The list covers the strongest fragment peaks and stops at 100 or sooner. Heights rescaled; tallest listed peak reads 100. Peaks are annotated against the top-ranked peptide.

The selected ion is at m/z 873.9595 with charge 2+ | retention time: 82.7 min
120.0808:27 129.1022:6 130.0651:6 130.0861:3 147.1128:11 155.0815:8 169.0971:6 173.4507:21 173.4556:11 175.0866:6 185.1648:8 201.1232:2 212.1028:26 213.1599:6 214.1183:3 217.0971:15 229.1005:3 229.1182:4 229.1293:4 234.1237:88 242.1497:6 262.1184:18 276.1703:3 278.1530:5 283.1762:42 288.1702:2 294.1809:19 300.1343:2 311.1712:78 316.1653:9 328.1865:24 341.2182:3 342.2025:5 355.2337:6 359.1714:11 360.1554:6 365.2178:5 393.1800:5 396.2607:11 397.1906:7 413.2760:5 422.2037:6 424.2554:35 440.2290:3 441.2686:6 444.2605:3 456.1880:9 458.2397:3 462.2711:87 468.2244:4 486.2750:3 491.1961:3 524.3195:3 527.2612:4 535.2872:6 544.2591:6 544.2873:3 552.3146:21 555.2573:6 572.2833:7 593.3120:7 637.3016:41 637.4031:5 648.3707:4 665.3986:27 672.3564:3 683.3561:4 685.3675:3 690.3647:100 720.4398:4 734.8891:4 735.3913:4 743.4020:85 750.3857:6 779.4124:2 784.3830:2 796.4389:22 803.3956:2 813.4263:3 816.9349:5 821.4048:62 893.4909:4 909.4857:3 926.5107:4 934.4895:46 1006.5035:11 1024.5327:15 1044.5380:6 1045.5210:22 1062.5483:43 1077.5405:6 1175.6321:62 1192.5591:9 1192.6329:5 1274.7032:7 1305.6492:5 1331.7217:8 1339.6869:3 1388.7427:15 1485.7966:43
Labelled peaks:
* 147.1128 = y1 +K
* 294.1809 = y2 +F
* 365.2178 = y3 +A
* 462.2711 = y4 +P
* 593.3120 = y5 +M
* 690.3647 = y6 +P
* 821.4048 = y7 +M
* 934.4895 = y8 +L
* 1062.5483 = y9 +Q
* 1175.6321 = y10 +I
* 1274.7032 = y11 +V
* 1331.7217 = y12 +G
* 1388.7427 = y13 +G
* 1485.7966 = y14 +P
* 743.4020 = y14++
* 816.9349 = y15++ +F
* 262.1184 = b2 +NF
* 359.1714 = b3 +P
* 572.2833 = b6 +GGV
* 685.3675 = b7 +I
* 813.4263 = b8 +Q
* 926.5107 = b9 +L
* 129.1022 = y1-H2O
* 130.0861 = y1-NH3
* 276.1703 = y2-H2O
* 444.2605 = y4-H2O
* 1045.5210 = y9-NH3
* 734.8891 = y14-NH3++
* 456.1880 = b5-NH3
* 555.2573 = b6-NH3
* 909.4857 = b9-NH3
* 234.1237 = a2
* 544.2873 = a6
* 155.0815 = int(PG)
* 169.0971 = int(PA)
* 185.1648 = int(VI-CO)
* 212.1028 = int(PGG)
* 213.1599 = int(VI)
* 214.1183 = int(GGV)
* 229.1005 = int(MP)
* 242.1497 = int(IQ)
* 311.1712 = int(PGGV)
* 316.1653 = int(PAF)
* 341.2182 = int(VIQ)
* 355.2337 = int(IQL)
* 397.1906 = int(PMPA)
* 424.2554 = int(PGGVI)
* 486.2750 = int(IQLM)
* 544.2591 = int(PMPAF)
* 552.3146 = int(PGGVIQ)
* 120.0808 = immonium F
* 735.3913 = y14-NH3++ iso1
Proposed sequence: NFPGGVIQLMPMPAFK 99%
PTMs: none | Calculated mass: 1745.8997 Da | Mass error: +2.7 ppm | Matched intensity: 73% | Bonds covered: 15 of 15 | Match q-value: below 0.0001 | Measured neutral mass: 1745.904 Da | Residues the ladder does not order: none

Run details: Species listed for the study: Sulfurospirillum multivorans and Sulfurospirillum cavolei NBRC 109482. Sample conditions: material: cells; extract: crude extract, short SDS gel cleanup. The enzyme used for digestion was trypsin. Instrument used: Orbitrap Fusion. Fragmentation used: HCD.